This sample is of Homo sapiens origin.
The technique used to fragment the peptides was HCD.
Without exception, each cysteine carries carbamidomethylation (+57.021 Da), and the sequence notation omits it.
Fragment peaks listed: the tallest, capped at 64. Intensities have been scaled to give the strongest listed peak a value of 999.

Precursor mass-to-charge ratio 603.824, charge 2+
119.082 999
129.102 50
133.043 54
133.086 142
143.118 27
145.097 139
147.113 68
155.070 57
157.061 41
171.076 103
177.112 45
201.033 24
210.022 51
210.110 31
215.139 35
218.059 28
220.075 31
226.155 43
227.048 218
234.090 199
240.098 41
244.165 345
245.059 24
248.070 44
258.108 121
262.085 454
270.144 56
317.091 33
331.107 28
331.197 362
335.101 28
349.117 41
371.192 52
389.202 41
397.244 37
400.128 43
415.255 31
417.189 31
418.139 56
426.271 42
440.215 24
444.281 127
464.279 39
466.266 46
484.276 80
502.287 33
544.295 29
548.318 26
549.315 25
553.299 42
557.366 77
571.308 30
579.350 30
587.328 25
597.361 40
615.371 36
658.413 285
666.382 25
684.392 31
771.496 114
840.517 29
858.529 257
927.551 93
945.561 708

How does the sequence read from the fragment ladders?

Precursor at m/z 603.824 and 2+, hence neutral mass 1205.633 Da.

Reading the y ions from the C-terminus, with water plus a proton (19.018) as the start:
y1 147.113: +128.095 = K
y2 244.165: +97.052 = P
y3 331.197: +87.032 = S
y4 444.281: +113.084 = L/I
y5 557.366: +113.085 = L/I
y6 658.413: +101.047 = T
y7 771.496: +113.083 = L/I
y8 858.529: +87.033 = S
y9 945.561: +87.032 = S
Taking the last y ion from MH+ leaves 261.08 = maybe C(+57.02) + T, or M(+15.99) + N; order not shown

b ladder as read from the N-terminus, with a proton (1.007) as the base:
b2 262.085: +261.078 = maybe C(+57.02) + T, or M(+15.99) + N; order not shown
b3 349.117: +87.032 = S

Together the steps give [gap 261.078]SSLTLLSPK, with each open stretch written as its mass. L is written for L/I.

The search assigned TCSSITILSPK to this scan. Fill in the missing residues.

Gap 261.078 -> TC[Carbamidomethyl] (261.078)
Its calculated mass is 1205.633 Da, and the precursor gives 1205.633.

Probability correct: 99%
What each peak is:
129.102 y1-H2O
133.043 imm(C(cam))
147.113 y1
215.139 internal-IT
220.075 internal-CS-CO
226.155 y2-H2O
234.090 a2
244.165 y2
248.070 internal-CS
262.085 b2
317.091 internal-CSS-H2O
331.107 b3-H2O
331.197 y3
335.101 internal-CSS
349.117 b3
389.202 internal-SSIT
415.255 internal-SITI
418.139 b4-H2O
426.271 y4-H2O
444.281 y4
464.279 y9-H2O²⁺
544.295 y10-H2O²⁺
553.299 y10²⁺
557.366 y5
658.413 y6
771.496 y7
840.517 y8-H2O
858.529 y8
927.551 y9-H2O
945.561 y9